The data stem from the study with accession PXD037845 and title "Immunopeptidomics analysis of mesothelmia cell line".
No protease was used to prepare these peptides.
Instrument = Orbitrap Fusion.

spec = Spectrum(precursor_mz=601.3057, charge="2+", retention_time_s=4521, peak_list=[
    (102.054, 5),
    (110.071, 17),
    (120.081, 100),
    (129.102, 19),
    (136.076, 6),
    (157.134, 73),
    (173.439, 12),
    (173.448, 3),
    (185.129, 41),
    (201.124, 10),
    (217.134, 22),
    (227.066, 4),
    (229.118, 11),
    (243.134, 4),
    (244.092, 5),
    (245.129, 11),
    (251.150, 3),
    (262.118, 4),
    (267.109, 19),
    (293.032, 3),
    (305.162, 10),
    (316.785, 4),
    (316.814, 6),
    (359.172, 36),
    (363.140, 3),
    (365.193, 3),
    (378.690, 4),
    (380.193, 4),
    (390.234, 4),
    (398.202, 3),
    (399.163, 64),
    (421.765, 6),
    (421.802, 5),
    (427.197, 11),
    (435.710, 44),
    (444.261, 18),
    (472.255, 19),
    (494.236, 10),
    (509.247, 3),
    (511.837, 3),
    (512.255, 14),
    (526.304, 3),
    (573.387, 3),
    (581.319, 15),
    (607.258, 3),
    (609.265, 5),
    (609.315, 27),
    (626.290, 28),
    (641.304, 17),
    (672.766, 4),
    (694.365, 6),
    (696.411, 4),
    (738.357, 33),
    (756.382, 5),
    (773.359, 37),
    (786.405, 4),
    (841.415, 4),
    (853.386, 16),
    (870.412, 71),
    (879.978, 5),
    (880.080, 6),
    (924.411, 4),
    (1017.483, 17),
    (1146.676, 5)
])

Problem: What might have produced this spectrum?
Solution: AIFPFNIHEN
Match probability: 99%

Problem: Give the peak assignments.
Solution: y3+ 399.163, y5+ 626.290, y6+ 773.359, y7+ 870.412, y7++ 435.710, y8+ 1017.483, y8++ 509.247, b2+ 185.129, y2-H2O+ 244.092, y4-H2O+ 494.236, y5-NH3+ 609.265, y7-NH3+ 853.386, y7-NH3++ 427.197, a2+ 157.134, internal FP-CO 217.134, internal FP 245.129, internal IH 251.150, internal FN 262.118, internal HE 267.109, internal PFN 359.172, internal NIH 365.193, internal IHE 380.193, internal PFNI 472.255, internal PFNIH 609.315, internal PFNIHE 738.357, Imm-E 102.054, Imm-H 110.071, Imm-F 120.081

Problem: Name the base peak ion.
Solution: The peak at m/z 120.081 is the ion Imm-F, which here means the immonium ion of phenylalanine.

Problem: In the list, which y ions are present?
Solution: y3, y5, y6, y7 and y8.

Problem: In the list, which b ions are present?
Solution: b2.